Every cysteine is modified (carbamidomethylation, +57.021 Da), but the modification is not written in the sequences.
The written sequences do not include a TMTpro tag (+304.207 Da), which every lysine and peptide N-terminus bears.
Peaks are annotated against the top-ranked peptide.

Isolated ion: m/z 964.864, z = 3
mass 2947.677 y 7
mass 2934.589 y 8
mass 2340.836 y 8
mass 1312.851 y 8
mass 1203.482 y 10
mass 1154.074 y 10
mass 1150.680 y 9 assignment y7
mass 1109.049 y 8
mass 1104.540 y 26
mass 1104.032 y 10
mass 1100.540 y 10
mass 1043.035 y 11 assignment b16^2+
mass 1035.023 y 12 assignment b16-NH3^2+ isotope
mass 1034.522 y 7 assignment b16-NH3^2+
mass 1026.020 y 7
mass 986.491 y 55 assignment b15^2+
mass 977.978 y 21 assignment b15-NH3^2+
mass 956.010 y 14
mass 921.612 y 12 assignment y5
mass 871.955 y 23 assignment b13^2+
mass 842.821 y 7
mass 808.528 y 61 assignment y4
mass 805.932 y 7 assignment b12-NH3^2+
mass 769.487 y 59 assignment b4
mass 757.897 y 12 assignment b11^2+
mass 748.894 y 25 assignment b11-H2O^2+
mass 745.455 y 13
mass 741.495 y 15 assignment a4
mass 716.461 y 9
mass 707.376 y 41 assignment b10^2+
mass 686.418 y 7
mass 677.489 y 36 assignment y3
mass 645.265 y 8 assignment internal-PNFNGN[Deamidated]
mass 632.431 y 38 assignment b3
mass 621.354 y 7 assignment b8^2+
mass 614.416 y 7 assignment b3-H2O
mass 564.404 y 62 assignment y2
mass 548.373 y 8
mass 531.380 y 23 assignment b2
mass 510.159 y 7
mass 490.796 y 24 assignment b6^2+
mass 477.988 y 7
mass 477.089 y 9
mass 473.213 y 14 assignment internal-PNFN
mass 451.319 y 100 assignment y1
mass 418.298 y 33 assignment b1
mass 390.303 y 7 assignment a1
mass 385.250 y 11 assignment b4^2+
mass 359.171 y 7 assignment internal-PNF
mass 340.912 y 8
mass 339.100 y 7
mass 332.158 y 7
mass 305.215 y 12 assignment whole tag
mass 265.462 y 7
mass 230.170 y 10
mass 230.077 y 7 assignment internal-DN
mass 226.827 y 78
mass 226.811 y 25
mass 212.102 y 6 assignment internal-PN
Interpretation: IITHPNFNGN[Deamidated]TLDNDIMLIK, moderate / IITHPNFN[Deamidated]GNTLDNDIMLIK, very low
The peaks do not settle the modification site.
Protein's organism: Sus scrofa

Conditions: The protein sample was treated with trypsin for digestion. Data were collected on Orbitrap Fusion Lumos.